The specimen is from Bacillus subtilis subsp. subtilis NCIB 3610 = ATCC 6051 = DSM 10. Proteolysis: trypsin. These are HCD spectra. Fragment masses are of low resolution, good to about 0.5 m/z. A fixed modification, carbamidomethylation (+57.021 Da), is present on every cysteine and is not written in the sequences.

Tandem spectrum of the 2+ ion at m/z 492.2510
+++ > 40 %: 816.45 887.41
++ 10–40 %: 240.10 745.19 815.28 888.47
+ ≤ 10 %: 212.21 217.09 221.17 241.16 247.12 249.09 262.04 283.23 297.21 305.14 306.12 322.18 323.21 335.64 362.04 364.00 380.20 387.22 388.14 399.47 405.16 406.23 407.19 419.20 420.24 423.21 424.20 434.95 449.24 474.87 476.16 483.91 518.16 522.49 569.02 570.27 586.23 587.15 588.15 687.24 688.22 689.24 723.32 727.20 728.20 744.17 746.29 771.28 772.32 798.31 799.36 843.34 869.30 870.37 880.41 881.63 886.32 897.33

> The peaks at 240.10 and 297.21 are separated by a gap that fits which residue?
For a gap of 57.11, the match is glycine (G), with residue mass 57.02.

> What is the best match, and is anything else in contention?
PAAGTYTFR (very high, 99%)

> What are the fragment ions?
240.10	b3
297.21	b4
305.14	y2-NH3
322.18	y2
406.23	y3-NH3
423.21	y3
586.23	y4
687.24	y5
727.20	y6-NH3
728.20	y6-NH3 isotope
744.17	y6
798.31	y7-NH3
799.36	y7-NH3 isotope
815.28	y7
869.30	y8-NH3
870.37	y8-NH3 isotope
886.32	y8

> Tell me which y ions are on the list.
y2, y3, y4, y5, y6, y7 and y8.

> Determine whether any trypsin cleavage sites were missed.
No.

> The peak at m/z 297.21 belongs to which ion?
The identity of the m/z 297.21 peak is b4: the first 4 residues (PAAG), charge 1+.